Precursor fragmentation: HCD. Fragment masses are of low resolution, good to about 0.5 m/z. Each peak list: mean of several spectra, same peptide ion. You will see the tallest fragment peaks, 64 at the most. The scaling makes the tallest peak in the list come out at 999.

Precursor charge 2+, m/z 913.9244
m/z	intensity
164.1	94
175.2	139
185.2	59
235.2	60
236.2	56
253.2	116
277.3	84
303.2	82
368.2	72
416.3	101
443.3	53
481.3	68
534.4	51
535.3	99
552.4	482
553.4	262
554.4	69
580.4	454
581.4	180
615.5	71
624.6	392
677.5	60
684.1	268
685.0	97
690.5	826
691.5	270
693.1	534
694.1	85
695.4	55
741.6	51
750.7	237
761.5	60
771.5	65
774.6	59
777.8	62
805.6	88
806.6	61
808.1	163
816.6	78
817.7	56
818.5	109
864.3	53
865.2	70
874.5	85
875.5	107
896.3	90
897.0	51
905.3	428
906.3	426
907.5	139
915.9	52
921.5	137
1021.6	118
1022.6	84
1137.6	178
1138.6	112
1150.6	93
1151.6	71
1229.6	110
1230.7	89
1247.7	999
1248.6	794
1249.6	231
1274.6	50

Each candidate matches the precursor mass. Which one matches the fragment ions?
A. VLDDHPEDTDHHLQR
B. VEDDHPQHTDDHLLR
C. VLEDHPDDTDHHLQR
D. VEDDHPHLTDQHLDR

Pick A, VLDDHPEDTDHHLQR. Count of matched b and y ions: 22 for A, 4 for B, 16 for C and 5 for D.

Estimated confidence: firm
Explained peaks:
mz,ion
175.2,y(1)
185.2,a(2)
303.2,y(2)
416.3,y(3)
443.3,b(4)
535.3,y(4)-18
552.4,a(5)
553.4,y(4)
554.4,y(4) iso1
580.4,b(5)
581.4,b(5) iso1
615.5,y(10)-18^2
624.6,y(10)^2
677.5,b(6)
684.1,y(11)-18^2
690.5,y(5)
691.5,y(5) iso1
693.1,y(11)^2
741.6,y(12)-18^2
750.7,y(12)^2
805.6,y(6)
808.1,y(13)^2
905.3,parent-18^2
921.5,b(8)
1021.6,y(8)
1137.6,b(10)
1138.6,b(10) iso1
1150.6,y(9)
1151.6,y(9) iso1
1229.6,y(10)-18
1230.7,y(10)-18 iso1
1247.7,y(10)
1248.6,y(10) iso1
1274.6,b(11)